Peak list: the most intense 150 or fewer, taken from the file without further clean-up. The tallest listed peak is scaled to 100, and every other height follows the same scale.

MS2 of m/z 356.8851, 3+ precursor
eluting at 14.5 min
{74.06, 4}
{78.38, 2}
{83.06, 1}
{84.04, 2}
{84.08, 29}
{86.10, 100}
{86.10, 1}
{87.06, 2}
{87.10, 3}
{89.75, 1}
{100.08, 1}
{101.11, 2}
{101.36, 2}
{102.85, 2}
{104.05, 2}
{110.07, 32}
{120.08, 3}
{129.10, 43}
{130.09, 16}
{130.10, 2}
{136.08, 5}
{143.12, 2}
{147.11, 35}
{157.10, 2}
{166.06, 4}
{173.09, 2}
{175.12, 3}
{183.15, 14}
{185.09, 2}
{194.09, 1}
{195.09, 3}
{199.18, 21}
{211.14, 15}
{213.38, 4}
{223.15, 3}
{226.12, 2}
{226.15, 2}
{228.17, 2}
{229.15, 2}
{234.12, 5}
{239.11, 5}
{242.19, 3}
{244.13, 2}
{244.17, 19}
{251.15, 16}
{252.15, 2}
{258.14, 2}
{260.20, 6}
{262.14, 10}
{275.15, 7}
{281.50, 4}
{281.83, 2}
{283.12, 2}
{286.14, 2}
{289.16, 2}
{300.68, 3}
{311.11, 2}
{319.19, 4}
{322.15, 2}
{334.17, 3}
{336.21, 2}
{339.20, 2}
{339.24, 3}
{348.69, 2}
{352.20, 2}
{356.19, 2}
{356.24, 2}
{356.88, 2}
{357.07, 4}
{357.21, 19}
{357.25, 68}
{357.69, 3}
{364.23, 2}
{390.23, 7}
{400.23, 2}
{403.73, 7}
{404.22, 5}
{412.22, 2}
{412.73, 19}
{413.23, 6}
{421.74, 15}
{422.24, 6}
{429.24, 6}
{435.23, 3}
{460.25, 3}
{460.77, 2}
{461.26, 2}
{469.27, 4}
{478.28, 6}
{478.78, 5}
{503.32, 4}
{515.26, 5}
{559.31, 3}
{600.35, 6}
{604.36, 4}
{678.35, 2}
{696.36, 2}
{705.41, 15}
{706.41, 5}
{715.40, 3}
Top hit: LLHTTLKDK, probability 0.99
Elemental formula: C48H85N13O14 | Calculated monoisotopic mass: 1067.6339 Da | Explained intensity: 62% | Order not shown by the fragments: none
Fragment matches: 74.06 (y1++) | 84.08 (immonium K-NH3) | 86.10 (immonium L/I) | 87.10 (immonium L/I isotope) | 101.11 (immonium K) | 110.07 (immonium H) | 129.10 (y1-H2O) | 130.09 (y1-NH3) | 130.10 (y1-H2O isotope) | 147.11 (y1) | 199.18 (a2) | 223.15 (LH-CO internal) | 239.11 (HT internal) | 242.19 (LK internal) | 251.15 (LH internal) | 252.15 (LH internal isotope) | 262.14 (y2) | 281.50 (y7+++) | 281.83 (y7+++ isotope) | 319.19 (y8+++) | 356.88 (p+++) | 357.21 (LKD internal) | 364.23 (b3) | 390.23 (y3) | 412.73 (y7-H2O++) | 413.23 (y7-H2O++ isotope) | 421.74 (y7++) | 422.24 (y7++ isotope) | 469.27 (y8-H2O++) | 478.28 (y8++) | 478.78 (y8++ isotope) | 503.32 (y4) | 604.36 (y5) | 705.41 (y6) | 706.41 (y6 isotope)

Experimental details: The sample analysed here came from Maribacter sp. MAR_2009_72. Recorded for this sample: strain: MAR_2009_72 (DSM 29384); material: cells; medium: HaHa_100V with 0.3 g/L casamino acids; treatment: galactose; dose: 2 g/L; time: harvest at OD600 0.25. The proteins were cleaved with trypsin. The mass spectrometer used was Q Exactive HF, with HCD as the fragmentation method.